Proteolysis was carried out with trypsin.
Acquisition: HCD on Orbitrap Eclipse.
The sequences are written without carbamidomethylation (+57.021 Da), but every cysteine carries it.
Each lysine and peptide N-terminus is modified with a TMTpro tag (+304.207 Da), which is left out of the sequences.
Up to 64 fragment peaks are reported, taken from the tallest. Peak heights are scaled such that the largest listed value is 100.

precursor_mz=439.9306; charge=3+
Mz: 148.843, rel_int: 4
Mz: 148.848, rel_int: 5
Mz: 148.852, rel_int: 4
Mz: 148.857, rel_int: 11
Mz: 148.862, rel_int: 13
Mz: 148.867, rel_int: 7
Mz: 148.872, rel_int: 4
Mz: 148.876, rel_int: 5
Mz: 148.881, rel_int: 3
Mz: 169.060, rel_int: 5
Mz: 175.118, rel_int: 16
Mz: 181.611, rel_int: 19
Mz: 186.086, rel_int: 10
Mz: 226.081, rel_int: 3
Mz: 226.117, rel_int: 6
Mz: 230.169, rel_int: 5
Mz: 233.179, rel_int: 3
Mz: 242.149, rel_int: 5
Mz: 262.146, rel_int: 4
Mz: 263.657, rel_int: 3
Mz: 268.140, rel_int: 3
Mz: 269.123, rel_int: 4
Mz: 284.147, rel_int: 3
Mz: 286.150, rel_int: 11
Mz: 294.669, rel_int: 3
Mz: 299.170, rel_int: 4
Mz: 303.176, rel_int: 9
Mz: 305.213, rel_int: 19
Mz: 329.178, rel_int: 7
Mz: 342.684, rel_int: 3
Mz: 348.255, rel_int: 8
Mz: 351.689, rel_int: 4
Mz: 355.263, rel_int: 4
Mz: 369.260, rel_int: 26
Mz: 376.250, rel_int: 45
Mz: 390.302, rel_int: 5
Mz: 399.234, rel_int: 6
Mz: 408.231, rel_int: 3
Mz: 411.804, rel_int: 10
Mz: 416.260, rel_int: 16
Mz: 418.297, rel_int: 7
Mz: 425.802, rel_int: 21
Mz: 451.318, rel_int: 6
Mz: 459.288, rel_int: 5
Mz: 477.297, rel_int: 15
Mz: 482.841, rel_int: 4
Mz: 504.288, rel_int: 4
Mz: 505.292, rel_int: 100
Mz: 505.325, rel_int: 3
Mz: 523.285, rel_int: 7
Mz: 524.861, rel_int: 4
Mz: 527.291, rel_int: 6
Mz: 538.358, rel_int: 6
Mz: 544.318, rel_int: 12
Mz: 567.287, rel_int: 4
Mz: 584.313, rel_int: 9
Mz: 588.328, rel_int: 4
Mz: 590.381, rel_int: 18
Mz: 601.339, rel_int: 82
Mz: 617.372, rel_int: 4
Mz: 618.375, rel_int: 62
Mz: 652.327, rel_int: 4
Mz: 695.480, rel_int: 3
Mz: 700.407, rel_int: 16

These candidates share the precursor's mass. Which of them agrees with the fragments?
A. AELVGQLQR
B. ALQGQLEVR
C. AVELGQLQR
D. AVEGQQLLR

A, sequence AELVGQLQR. Count of matched b and y ions: 9 for A, 2 for B, 6 for C and 2 for D.

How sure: 0.99
Peak assignments: 175.118 y1, 303.176 y2, 416.260 y3, 544.318 y4, 601.339 y5, 700.407 y6, 376.250 b1, 505.292 b2, 618.375 b3, 286.150 y2-17, 399.234 y3-17, 527.291 y4-17, 584.313 y5-17, 348.255 a1, 477.297 a2, 590.381 a3, 186.086 int GQ, 242.149 int QL, 299.170 int GQL, 305.213 whole tag